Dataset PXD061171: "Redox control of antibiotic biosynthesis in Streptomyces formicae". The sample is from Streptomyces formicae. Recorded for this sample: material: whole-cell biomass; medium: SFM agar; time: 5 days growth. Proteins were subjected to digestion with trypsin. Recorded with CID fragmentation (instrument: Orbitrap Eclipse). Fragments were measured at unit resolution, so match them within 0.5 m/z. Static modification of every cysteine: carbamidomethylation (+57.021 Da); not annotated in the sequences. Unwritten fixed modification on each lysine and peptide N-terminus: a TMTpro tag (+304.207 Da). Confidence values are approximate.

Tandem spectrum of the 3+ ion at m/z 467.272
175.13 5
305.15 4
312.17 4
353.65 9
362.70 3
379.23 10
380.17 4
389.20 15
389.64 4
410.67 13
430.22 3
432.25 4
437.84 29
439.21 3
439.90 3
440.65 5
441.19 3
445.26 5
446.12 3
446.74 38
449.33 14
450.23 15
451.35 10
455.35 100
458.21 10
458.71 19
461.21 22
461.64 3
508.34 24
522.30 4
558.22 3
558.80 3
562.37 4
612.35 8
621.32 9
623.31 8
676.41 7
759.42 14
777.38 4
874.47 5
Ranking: {"VGTNTDGK": "almost certain, 99%"}
Modifications: only the fixed ones | Share of listed intensity explained: 39% | Taxon: Streptomyces formicae | Residues the ladder does not order: V1-T3, G7-K8
Fragment annotation: 312.17 -> y3 2+, 353.65 -> y4-H2O 2+, 362.70 -> y4 2+, 389.20 -> b5 2+, 410.67 -> y5-H2O 2+, 437.84 -> b6-H2O 2+, 446.74 -> b6 2+, 508.34 -> y2, 562.37 -> b3, 623.31 -> y3, 676.41 -> b4, 759.42 -> b5-H2O, 777.38 -> b5, 874.47 -> b6-H2O